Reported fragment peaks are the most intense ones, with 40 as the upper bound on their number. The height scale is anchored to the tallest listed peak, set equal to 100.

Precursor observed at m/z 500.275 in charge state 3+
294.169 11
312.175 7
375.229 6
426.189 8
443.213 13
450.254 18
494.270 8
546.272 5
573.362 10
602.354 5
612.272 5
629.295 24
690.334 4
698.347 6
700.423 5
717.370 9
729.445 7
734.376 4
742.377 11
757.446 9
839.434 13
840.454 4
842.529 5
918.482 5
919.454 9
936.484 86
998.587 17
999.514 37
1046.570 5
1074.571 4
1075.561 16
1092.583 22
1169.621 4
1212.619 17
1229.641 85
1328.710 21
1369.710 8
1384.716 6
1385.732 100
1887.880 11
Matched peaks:
| m/z | ion |
|---|---|
| 312.18 | y2+ |
| 443.21 | y3+ |
| 629.30 | y4+ |
| 742.38 | y5+ |
| 839.43 | y6+ |
| 936.48 | y7+ |
| 1092.58 | y8+ |
| 1229.64 | y9+ |
| 1328.71 | y10+ |
| 1385.73 | y11+ |
| 757.45 | b7+ |
| 426.19 | y3-NH3+ |
| 612.27 | y4-NH3+ |
| 919.45 | y7-NH3+ |
| 1075.56 | y8-NH3+ |
| 1212.62 | y9-NH3+ |
| 729.45 | a7+ |
| 494.27 | parent-H2O+++ |
| 450.25 | int. GVHR |
First choice: LGVHRPPLWMHR [secure, 99%]
Mods: none; Elemental formula: C69H107N23O13S; Calculated mass: 1497.8139 Da; Share of listed intensity explained: 74%; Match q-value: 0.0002; Order taken from the database: H11-R12

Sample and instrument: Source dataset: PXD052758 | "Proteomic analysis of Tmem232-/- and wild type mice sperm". The material is from Mus musculus. Experimental condition: material: sperm from caudal epididymis; time: 8 weeks old; multiplexed genotypes: Tmem232 knockout and wild type. The peptides come from proteins digested with trypsin. Analysis was carried out on timsTOF Pro. Processing: isotope clusters collapsed and converted to charge 1; other peaks left as measured.